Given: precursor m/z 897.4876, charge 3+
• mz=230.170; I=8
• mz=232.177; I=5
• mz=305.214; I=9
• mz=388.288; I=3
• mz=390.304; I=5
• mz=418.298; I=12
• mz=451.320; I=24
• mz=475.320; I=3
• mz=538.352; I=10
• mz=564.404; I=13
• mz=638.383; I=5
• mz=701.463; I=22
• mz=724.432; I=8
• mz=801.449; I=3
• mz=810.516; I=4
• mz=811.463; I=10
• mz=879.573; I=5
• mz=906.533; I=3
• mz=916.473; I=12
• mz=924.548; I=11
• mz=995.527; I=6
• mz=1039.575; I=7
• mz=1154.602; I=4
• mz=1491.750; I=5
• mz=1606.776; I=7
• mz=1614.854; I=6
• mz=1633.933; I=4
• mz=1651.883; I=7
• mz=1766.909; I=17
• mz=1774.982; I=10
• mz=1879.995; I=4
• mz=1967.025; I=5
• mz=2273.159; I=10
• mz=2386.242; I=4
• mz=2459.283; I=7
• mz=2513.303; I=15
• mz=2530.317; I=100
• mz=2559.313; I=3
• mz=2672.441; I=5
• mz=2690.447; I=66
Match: (tmtpro)-IGYYDSTK(tmtpro)DDLSWSK(tmtpro), confident, 99%
Molecular formula: C104[13C]21H191N21[15N]6O37 | Error: -0.4 ppm | Intensity explained: 52% | Protein: Gamma-aminobutyric acid type B receptor subunit 1 (Gabbr1, Q9Z0U4) | Location: 549-563 | Precursor neutral mass: 2689.441 Da | Residues whose order the peaks leave open: S6-K8
Fragment annotation: [(305.214, "cleaved tag"), (390.304, "a1"), (418.298, "b1"), (451.320, "y1"), (475.320, "b2"), (538.352, "y2"), (638.383, "b3"), (724.432, "y3"), (801.449, "b4"), (811.463, "y4"), (906.533, "y5-H2O"), (916.473, "b5"), (924.548, "y5"), (1039.575, "y6"), (1154.602, "y7"), (1651.883, "b9"), (1766.909, "b10"), (1774.982, "y10"), (1879.995, "b11"), (1967.025, "b12"), (2273.159, "y14"), (2690.447, "prec")]

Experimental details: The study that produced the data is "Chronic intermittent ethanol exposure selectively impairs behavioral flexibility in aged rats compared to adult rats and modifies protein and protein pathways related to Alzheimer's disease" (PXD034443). The sample was obtained from Rattus norvegicus. Experimental condition: material: hippocampus; time: aged (70 weeks old at start); tmt mix: ethanol gavage and water gavage rats; fraction: 8. Proteins were cut into peptides with trypsin. Instrument of acquisition: Q Exactive HF.